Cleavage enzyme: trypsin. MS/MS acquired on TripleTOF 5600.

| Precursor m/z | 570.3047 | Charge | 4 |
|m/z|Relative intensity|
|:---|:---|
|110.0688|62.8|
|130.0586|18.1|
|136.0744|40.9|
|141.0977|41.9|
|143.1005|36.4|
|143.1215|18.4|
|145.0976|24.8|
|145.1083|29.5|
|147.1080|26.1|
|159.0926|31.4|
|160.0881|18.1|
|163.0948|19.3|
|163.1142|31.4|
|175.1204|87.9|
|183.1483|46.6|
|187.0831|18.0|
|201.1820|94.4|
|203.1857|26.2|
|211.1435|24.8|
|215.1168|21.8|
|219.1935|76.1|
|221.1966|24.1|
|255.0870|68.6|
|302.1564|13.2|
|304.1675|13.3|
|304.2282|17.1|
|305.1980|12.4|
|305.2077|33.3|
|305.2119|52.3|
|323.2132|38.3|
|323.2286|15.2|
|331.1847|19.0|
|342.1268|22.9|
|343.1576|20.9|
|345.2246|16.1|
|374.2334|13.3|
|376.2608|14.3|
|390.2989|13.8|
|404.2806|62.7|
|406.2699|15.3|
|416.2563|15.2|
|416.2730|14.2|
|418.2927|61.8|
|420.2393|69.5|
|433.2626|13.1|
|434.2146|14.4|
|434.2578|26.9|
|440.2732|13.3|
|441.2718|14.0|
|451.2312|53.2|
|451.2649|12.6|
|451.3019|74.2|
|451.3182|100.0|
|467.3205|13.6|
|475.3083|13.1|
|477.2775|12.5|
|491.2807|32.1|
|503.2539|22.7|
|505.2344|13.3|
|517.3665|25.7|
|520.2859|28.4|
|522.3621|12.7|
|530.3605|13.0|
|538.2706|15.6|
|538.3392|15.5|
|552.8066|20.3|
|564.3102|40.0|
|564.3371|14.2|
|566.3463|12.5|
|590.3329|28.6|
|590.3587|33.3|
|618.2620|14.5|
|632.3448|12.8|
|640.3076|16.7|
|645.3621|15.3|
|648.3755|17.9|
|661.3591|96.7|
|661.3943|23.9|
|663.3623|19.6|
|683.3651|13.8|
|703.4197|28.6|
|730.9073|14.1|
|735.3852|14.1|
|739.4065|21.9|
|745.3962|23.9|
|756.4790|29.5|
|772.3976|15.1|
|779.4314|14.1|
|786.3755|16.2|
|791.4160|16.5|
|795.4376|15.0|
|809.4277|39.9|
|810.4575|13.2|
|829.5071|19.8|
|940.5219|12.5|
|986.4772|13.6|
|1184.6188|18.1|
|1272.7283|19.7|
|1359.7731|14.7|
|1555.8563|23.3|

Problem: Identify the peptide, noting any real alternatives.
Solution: [iTRAQ8plex]-VADINLRGESEEPIFER, firm, 99%

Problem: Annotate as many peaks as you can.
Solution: 175.1204 y1, 304.1675 y2, 305.2119 intact tag, 331.1847 y5^2, 404.2806 b1, 451.2312 y3, 564.3102 y4, 661.3591 y5, 703.4197 b4, 772.3976 y6-18, 809.4277 b12^2, 1272.7283 b9, 1359.7731 b10

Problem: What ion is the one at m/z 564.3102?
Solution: The ion y4 accounts for m/z 564.3102: the last 4 residues (IFER), charge 1+.